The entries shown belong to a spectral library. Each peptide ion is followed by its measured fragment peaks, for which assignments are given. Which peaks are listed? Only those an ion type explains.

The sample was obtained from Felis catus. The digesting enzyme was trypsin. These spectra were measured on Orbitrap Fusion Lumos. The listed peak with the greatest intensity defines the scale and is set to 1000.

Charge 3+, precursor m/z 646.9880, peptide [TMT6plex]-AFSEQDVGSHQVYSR
productMz = 101.071, intensity = 90, ion = imm(Q)
productMz = 102.055, intensity = 59, ion = imm(E)
productMz = 110.071, intensity = 309, ion = imm(H)
productMz = 175.119, intensity = 129, ion = y1
productMz = 230.170, intensity = 229, ion = cleaved tag
productMz = 245.124, intensity = 65, ion = y2-NH3
productMz = 262.152, intensity = 78, ion = y2
productMz = 273.212, intensity = 79, ion = a1
productMz = 301.207, intensity = 115, ion = b1
productMz = 395.204, intensity = 288, ion = y6++
productMz = 408.190, intensity = 54, ion = y3-NH3
productMz = 410.179, intensity = 73, ion = internal GSHQ
productMz = 425.215, intensity = 148, ion = y3
productMz = 438.720, intensity = 107, ion = y7++
productMz = 448.276, intensity = 231, ion = b2
productMz = 458.223, intensity = 68, ion = y8-H2O++
productMz = 467.231, intensity = 129, ion = y8++
productMz = 516.765, intensity = 183, ion = y9++
productMz = 517.299, intensity = 136, ion = b3-H2O
productMz = 524.283, intensity = 318, ion = y4
productMz = 535.308, intensity = 301, ion = b3
productMz = 634.332, intensity = 107, ion = y5-H2O
productMz = 635.314, intensity = 179, ion = y5-NH3
productMz = 636.355, intensity = 109, ion = a4
productMz = 640.983, intensity = 63, ion = p-H2O+++
productMz = 644.313, intensity = 69, ion = b10++
productMz = 652.341, intensity = 497, ion = y5
productMz = 664.351, intensity = 442, ion = b4
productMz = 708.340, intensity = 81, ion = b11++
productMz = 764.411, intensity = 77, ion = a5
productMz = 789.400, intensity = 250, ion = y6
productMz = 792.413, intensity = 125, ion = b5
productMz = 876.434, intensity = 152, ion = y7
productMz = 907.435, intensity = 1000, ion = b6
productMz = 933.454, intensity = 788, ion = y8
productMz = 1006.504, intensity = 98, ion = b7
productMz = 1032.523, intensity = 141, ion = y9
productMz = 1063.518, intensity = 92, ion = b8
productMz = 1147.548, intensity = 145, ion = y10
productMz = 1150.552, intensity = 120, ion = b9
Estimated probability: 99%

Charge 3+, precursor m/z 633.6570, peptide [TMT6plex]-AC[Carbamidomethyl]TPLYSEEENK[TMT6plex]
productMz = 102.055, intensity = 80, ion = imm(E)
productMz = 133.042, intensity = 54, ion = imm(C(cam))
productMz = 136.075, intensity = 740, ion = imm(Y)
productMz = 183.148, intensity = 59, ion = internal PL-CO
productMz = 189.086, intensity = 54, ion = internal SE-CO
productMz = 211.144, intensity = 46, ion = internal PL
productMz = 217.081, intensity = 138, ion = internal SE
productMz = 230.169, intensity = 790, ion = cleaved tag
productMz = 259.092, intensity = 54, ion = internal EE
productMz = 273.211, intensity = 53, ion = a1
productMz = 301.207, intensity = 79, ion = b1
productMz = 376.275, intensity = 664, ion = y1
productMz = 461.237, intensity = 109, ion = b2
productMz = 490.318, intensity = 790, ion = y2
productMz = 534.287, intensity = 84, ion = a3
productMz = 544.274, intensity = 122, ion = b3-H2O
productMz = 562.285, intensity = 663, ion = b3
productMz = 619.359, intensity = 310, ion = y3
productMz = 730.393, intensity = 92, ion = y4-H2O
productMz = 731.375, intensity = 77, ion = y4-NH3
productMz = 744.424, intensity = 263, ion = a5
productMz = 748.402, intensity = 294, ion = y4
productMz = 772.421, intensity = 1000, ion = b5
productMz = 877.444, intensity = 94, ion = y5
productMz = 907.488, intensity = 137, ion = a6
productMz = 935.483, intensity = 307, ion = b6
productMz = 946.460, intensity = 73, ion = y6-H2O
productMz = 964.477, intensity = 223, ion = y6
productMz = 1004.502, intensity = 102, ion = b7-H2O
productMz = 1022.515, intensity = 83, ion = b7
productMz = 1127.531, intensity = 138, ion = y7
Estimated probability: 99%

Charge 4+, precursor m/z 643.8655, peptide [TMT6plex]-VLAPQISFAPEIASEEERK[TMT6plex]
productMz = 102.055, intensity = 16, ion = imm(E)
productMz = 120.080, intensity = 181, ion = imm(F)
productMz = 199.107, intensity = 32, ion = internal PE-CO
productMz = 207.112, intensity = 58, ion = internal SF-CO
productMz = 226.118, intensity = 137, ion = internal PQ
productMz = 227.102, intensity = 77, ion = internal PE
productMz = 230.169, intensity = 96, ion = cleaved tag
productMz = 235.107, intensity = 33, ion = internal SF
productMz = 329.238, intensity = 44, ion = b1
productMz = 340.186, intensity = 35, ion = internal PEI
productMz = 376.275, intensity = 101, ion = y1
productMz = 442.321, intensity = 101, ion = b2
productMz = 472.924, intensity = 30, ion = y10+++
productMz = 513.358, intensity = 602, ion = b3
productMz = 539.288, intensity = 83, ion = y7++
productMz = 595.830, intensity = 241, ion = y8++
productMz = 660.352, intensity = 130, ion = y9++
productMz = 700.369, intensity = 41, ion = y10-NH3++
productMz = 708.878, intensity = 1000, ion = y10++
productMz = 738.467, intensity = 411, ion = b5
productMz = 744.396, intensity = 245, ion = y11++
productMz = 817.929, intensity = 148, ion = y12++
productMz = 851.555, intensity = 37, ion = b6
productMz = 852.444, intensity = 35, ion = y13-H2O++
productMz = 861.446, intensity = 232, ion = y13++
productMz = 917.992, intensity = 68, ion = y14++
productMz = 920.571, intensity = 95, ion = b7-H2O
productMz = 938.581, intensity = 49, ion = b7
productMz = 1006.533, intensity = 42, ion = y6
productMz = 1077.576, intensity = 35, ion = y7
Estimated probability: 99%